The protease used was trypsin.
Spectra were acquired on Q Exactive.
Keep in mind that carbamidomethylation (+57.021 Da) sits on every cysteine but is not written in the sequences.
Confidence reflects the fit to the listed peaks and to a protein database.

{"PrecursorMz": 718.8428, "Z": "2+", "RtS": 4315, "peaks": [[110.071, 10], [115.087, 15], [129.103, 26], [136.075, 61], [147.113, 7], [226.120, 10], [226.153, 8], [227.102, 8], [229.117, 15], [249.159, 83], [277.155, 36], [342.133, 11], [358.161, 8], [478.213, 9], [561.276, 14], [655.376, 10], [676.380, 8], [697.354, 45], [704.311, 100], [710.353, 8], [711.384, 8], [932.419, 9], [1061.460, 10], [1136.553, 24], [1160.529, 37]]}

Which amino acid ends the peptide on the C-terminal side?
Lysine, written K.

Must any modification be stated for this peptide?
The answer is no.

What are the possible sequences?
YIVEEVPEDSEK 0.99

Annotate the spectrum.
* 129.103 = y(1)-H2O
* 136.075 = Imm-Y
* 147.113 = y(1)
* 227.102 = internal PE
* 229.117 = internal VE
* 249.159 = a(2)
* 277.155 = b(2)
* 358.161 = internal VEE
* 478.213 = y(4)
* 704.311 = y(6)
* 932.419 = y(8)
* 1061.460 = y(9)
* 1160.529 = y(10)

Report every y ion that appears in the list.
y1, y4, y6, y8, y9 and y10.